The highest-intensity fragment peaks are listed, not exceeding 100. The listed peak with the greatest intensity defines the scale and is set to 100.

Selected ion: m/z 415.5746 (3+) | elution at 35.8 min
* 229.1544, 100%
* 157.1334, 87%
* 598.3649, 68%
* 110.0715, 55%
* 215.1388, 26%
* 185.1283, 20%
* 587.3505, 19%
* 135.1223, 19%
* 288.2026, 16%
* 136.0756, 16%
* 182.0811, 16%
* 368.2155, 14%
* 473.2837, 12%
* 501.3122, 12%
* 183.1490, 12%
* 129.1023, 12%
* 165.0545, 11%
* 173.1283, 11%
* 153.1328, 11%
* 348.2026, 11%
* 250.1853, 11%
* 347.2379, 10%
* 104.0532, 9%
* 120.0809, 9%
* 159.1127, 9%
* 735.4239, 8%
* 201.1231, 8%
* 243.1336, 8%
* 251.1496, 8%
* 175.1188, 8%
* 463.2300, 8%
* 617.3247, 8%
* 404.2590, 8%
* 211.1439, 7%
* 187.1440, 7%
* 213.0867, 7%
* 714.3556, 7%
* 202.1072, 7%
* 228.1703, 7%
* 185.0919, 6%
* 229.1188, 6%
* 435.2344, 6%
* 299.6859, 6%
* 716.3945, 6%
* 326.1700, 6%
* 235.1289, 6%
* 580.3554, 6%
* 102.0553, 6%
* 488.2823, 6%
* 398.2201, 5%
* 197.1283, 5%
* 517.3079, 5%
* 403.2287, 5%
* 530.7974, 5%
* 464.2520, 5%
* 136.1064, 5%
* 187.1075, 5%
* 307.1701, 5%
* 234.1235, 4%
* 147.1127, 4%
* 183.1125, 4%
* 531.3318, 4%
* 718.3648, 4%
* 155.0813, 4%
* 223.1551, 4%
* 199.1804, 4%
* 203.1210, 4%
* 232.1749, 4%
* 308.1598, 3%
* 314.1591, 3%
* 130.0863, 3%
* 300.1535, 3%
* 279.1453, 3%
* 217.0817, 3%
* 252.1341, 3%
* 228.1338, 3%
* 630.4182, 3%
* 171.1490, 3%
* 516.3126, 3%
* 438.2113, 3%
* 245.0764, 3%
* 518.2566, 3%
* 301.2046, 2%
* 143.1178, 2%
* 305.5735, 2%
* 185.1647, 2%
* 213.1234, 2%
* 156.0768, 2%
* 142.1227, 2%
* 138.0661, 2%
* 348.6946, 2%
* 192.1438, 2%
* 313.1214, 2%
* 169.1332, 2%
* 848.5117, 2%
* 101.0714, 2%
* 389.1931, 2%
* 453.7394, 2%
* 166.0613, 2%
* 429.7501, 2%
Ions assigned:
110.0715 Imm-H
135.1223 y1-H2O
136.1064 y1-NH3
153.1328 y1
157.1334 a2
185.1283 b2
232.1749 y2-H2O
250.1853 y2
252.1341 int(PPG)
299.6859 y6²⁺
300.1535 b3
326.1700 int(LDP)
347.2379 y3
348.2026 int(PLH)
368.2155 y7²⁺
389.1931 int(HPPG)
404.2590 y4
463.2300 int(DPLH)
473.2837 y9²⁺
501.3122 y5
530.7974 y10²⁺
598.3649 y6
735.4239 y7
848.5117 y8
Possible sequences: {"ALDPLHPPGPPK[Label:13C(6)]": "99%"}
Chemical formula: C52[13C]6H91N15O15
Calculated mass: 1243.7020 Da
Intensity explained: 42%
Taxon: Mus musculus
Measured neutral mass: 1243.702 Da
Order not fixed by the main ion series: A1-L2

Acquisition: Organism(s): Mus musculus. The digesting enzyme was trypsin. Precursors were fragmented using HCD.